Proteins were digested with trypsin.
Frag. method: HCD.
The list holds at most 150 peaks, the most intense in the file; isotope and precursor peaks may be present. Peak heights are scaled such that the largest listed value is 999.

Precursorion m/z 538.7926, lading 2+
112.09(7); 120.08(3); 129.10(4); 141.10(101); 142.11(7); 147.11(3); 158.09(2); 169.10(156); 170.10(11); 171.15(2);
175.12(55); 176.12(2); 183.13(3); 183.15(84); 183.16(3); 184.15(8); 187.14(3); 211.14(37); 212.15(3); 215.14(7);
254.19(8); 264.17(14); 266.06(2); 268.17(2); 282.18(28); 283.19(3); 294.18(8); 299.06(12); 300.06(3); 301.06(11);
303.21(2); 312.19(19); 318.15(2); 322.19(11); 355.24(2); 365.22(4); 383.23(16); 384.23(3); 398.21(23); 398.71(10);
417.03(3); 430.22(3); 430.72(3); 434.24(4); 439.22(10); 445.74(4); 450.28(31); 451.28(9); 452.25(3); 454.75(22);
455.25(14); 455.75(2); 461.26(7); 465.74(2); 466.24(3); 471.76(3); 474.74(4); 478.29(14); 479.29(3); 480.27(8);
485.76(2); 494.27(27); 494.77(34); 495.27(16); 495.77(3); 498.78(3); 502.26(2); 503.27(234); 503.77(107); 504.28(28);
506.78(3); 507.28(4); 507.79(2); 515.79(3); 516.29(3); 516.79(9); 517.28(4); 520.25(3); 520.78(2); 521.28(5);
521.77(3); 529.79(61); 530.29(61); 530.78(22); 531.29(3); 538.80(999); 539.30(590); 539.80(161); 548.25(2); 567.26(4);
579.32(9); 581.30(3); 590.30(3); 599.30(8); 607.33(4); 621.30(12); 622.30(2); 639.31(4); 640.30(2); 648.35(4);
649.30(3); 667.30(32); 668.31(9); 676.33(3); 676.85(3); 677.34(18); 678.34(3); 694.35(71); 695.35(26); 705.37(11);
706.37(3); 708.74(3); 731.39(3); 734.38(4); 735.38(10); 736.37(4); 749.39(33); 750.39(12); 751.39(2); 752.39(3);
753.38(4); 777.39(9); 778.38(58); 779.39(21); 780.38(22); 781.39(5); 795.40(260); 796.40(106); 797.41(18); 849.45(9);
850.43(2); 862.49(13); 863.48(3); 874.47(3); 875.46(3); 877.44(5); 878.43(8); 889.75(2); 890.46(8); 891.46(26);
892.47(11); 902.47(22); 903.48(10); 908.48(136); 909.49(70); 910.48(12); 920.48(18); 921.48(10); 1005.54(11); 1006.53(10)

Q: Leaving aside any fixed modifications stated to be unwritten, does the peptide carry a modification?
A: Yes. To report: deamidation on N5.

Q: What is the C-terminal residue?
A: Residue: lysine (K).

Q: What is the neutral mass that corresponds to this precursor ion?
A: The calculation (m/z − 1.00728) × 2 returns 1075.571 Da.

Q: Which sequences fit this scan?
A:
- APITN(deam)EFRK, near certain, 99%

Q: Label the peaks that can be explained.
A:
y1	147.11
y2	303.21
y3	450.28
y4	579.32
y5	694.35
y6	795.40
y6 2+	398.21
y7	908.48
y7 2+	454.75
y8	1005.54
y8 2+	503.27
b2	169.10
b3	282.18
b4	383.23
b8 2+	465.74
y1-H2O	129.10
y5-H2O	676.33
y6-H2O	777.39
y6-NH3	778.38
y7-H2O	890.46
y7-NH3	891.46
y7-H2O 2+	445.74
y8-H2O 2+	494.27
b3-H2O	264.17
b4-H2O	365.22
a2	141.10
a3	254.19
a4	355.24
precursor-H2O 2+	529.79
internal PI-CO	183.15
internal IT-CO	187.14
internal PI	211.14
internal IT	215.14
internal PIT-H2O	294.18
internal PIT	312.19
internal N(deam)EFR	548.25
Imm-R-NH3	112.09
Imm-F	120.08
a2 M+1	142.11
b2 M+1	170.10
internal PI-CO M+1	184.15
internal PI M+1	212.15
b3 M+1	283.19
b4 M+1	384.23
y6 2+ M+1	398.71
y3 M+1	451.28
y7 2+ M+1	455.25
y7 2+ M+2	455.75
y8 2+ M+1	503.77
y8 2+ M+2	504.28
precursor-H2O 2+ M+1	530.29
y5 M+1	695.35
y6-NH3 M+1	779.39
y6 M+1	796.40
y6 M+2	797.41
y7-NH3 M+1	892.47
y7 M+1	909.49

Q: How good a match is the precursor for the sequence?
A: By calculation the m/z is 538.7904, which means an error of +4.1 ppm.

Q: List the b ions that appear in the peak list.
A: b2, b3, b4 and b8.

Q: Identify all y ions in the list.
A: y1, y2, y3, y4, y5, y6, y7 and y8.